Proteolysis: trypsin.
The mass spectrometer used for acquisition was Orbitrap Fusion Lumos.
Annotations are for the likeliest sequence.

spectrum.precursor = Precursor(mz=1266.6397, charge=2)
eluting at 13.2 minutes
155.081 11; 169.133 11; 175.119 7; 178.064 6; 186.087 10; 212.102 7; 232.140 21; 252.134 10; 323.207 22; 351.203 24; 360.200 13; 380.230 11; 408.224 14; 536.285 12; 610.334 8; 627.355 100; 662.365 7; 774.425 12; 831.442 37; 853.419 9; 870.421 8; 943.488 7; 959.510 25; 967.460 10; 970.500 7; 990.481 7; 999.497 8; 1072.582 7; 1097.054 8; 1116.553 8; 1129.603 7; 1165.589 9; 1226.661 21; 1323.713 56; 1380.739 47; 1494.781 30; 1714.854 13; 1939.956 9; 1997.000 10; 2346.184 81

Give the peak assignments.
y6 (627.36), y13 (1323.71), y14 (1380.74), y8 (831.44), y15 (1494.78), y9 (959.51), internal PGPV (351.20), y12 (1226.66), y2 (232.14), internal PGPVG (408.22), y3 (360.20), y17 (1714.85), b6 (536.29), y7 (774.43), internal PG (155.08), b2 (186.09), y20 (1997.00), internal PGP (252.13), y24-NH3++ (1165.59), y19 (1939.96), y6-NH3 (610.33), y22++ (1097.05), y13++ (662.37), y20-NH3++ (990.48), y19++ (970.50), y1 (175.12), y10 (1072.58), y11 (1129.60)

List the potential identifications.
GQPGPVGPQGYNGPPGLQGFPGLQGR
Confidence: 99%